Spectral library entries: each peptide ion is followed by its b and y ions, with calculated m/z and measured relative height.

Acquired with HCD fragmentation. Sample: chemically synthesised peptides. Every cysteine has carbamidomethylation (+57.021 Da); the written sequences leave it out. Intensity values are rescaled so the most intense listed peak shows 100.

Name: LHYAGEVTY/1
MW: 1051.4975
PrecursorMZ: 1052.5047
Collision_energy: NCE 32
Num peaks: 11
251.150 94 b2+
283.129 4 y2+
414.214 100 b3+
485.251 19 b4+
542.272 13 b5+
639.298 1 y6+
671.315 51 b6+
770.383 28 b7+
802.362 3 y7+
871.431 6 b8+
939.421 9 y8+

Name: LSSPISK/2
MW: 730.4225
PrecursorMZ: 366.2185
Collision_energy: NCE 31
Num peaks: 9
147.113 49 y1+
201.123 35 b2+
222.644 12 y4++
234.145 100 y2+
347.229 11 y3+
385.208 16 b4+
444.282 79 y4+
531.314 45 y5+
618.346 99 y6+

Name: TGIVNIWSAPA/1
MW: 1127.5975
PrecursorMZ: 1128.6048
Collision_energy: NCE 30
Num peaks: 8
187.108 28 y2+
272.160 41 b3+
371.229 15 b4+
485.272 60 b5+
598.356 100 b6+
784.435 31 b7+
871.467 20 b8+
942.504 21 b9+

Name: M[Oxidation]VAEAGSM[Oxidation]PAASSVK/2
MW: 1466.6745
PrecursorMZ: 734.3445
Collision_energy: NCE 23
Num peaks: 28
147.113 6 y1+
246.181 4 y2+
247.111 64 b2+
318.148 70 b3+
333.213 9 y3+
420.245 21 y4+
447.191 51 b4+
491.282 9 y5+
511.253 6 y11++
518.228 43 b5+
575.249 11 b6+
575.774 2 y12++
611.293 19 y13++
659.372 69 y7+
660.827 2 y14++
662.281 7 b7+
806.408 16 y8+
809.317 27 b8+
893.440 22 y9+
950.461 100 y10+
977.407 4 b10+
1021.498 80 y11+
1048.444 10 b11+
1135.476 3 b12+
1150.541 66 y12+
1221.578 79 y13+
1320.646 3 y14+
1321.576 4 b14+

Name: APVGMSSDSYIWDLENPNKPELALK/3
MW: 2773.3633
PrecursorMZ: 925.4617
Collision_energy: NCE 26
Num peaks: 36
147.113 28 y1+
169.097 66 b2+
260.197 28 y2+
268.166 34 b3+
325.187 38 b4+
331.234 14 y3+
444.318 10 y4+
456.228 17 b5+
505.306 14 y9++
543.260 10 b6+
562.327 14 y10++
670.413 41 y6+
683.390 14 y12++
745.319 7 b8+
798.508 7 y7+
832.351 7 b9+
833.944 28 y14++
890.486 17 y15++
972.017 7 y16++
995.414 17 b10+
1009.604 59 y9+
1015.533 17 y17++
1073.047 14 y18++
1108.498 41 b11+
1116.563 34 y19++
1123.647 24 y10+
1160.079 76 y20++
1225.599 21 y21++
1252.690 14 y11+
1254.110 100 y22++
1258.094 10 b23++
1303.644 45 y23++
1365.774 10 y12+
1409.604 14 b13+
1480.801 17 y13+
1666.880 14 y14+

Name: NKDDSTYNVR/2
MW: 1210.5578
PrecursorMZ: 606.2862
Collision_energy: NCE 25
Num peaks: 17
175.119 8 y1+
243.145 24 b2+
274.187 3 y2+
358.172 17 b3+
388.230 3 y3+
473.199 13 b4+
549.265 30 y9++
551.294 8 y4+
560.231 3 b5+
652.341 8 y5+
661.279 2 b6+
739.373 23 y6+
824.342 2 b7+
854.400 32 y7+
938.385 2 b8+
969.427 100 y8+
1037.453 3 b9+

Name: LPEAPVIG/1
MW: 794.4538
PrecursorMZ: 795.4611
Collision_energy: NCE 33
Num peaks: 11
189.123 19 y2+
211.144 31 b2+
288.192 4 y3+
340.187 48 b3+
385.245 100 y4+
411.224 74 b4+
456.282 18 y5+
508.277 17 b5+
607.345 67 b6+
682.377 16 y7+
720.429 26 b7+

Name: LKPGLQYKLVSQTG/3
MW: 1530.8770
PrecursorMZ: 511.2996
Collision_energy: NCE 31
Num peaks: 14
177.087 100 y2+
242.186 100 b2+
319.205 2 b6++
392.178 3 y4+
400.737 2 b7++
521.326 8 b9++
570.861 23 b10++
604.330 3 y6+
614.377 26 b11++
645.856 10 y12++
678.406 20 b12++
800.466 17 b7+
895.488 3 y8+
928.561 3 b8+

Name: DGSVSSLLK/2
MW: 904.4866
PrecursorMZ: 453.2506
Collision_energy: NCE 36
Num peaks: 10
147.113 33 y1+
173.056 39 b2+
260.088 19 b3+
260.197 45 y2+
373.281 13 y3+
460.313 18 y4+
547.345 100 y5+
646.413 27 y6+
733.445 19 y7+
790.467 13 y8+

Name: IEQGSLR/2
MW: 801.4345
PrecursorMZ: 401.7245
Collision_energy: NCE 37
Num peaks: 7
175.119 100 y1+
243.134 16 b2+
288.203 27 y2+
375.235 14 y3+
432.257 65 y4+
560.315 90 y5+
689.358 86 y6+

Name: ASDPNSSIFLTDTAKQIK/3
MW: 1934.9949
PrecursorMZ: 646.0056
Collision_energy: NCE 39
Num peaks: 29
147.113 55 y1+
159.076 51 b2+
260.197 28 y2+
274.103 16 b3+
294.197 3 y5++
344.721 16 y6++
371.156 22 b4+
388.255 42 y3+
452.759 26 y8++
509.301 18 y9++
516.350 57 y4+
572.231 3 b6+
582.835 26 y10++
587.388 38 y5+
639.377 7 y11++
659.263 4 b7+
682.893 5 y12++
688.435 62 y6+
772.347 3 b8+
783.430 5 y14++
803.462 58 y7+
831.957 7 y15++
904.510 100 y8+
1017.594 54 y9+
1164.662 62 y10+
1277.746 12 y11+
1364.778 8 y12+
1451.810 8 y13+
1565.853 3 y14+

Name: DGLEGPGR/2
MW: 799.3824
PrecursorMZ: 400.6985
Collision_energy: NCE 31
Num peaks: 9
173.056 8 b2+
175.119 9 y1+
232.140 3 y2+
286.140 5 b3+
329.193 15 y3+
386.215 100 y4+
515.257 76 y5+
628.341 10 y6+
685.363 9 y7+

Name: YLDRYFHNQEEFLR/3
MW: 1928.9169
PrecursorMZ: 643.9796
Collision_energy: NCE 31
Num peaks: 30
175.119 49 y1+
277.155 12 b2+
288.203 12 y2+
392.182 7 b3+
411.211 3 y6++
435.271 31 y3+
468.233 11 y7++
498.240 100 b7++
536.762 42 y8++
548.283 12 b4+
555.262 91 b8++
564.314 59 y4+
610.296 8 y9++
619.291 42 b9++
683.812 28 b10++
691.828 4 y10++
693.357 82 y5+
711.346 16 b5+
748.334 30 b11++
769.879 12 y11++
821.415 68 y6+
821.868 15 b12++
827.392 50 y12++
858.414 77 b6+
878.410 5 b13++
883.934 32 y13++
935.458 84 y7+
995.473 36 b7+
1072.517 8 y8+
1109.516 5 b8+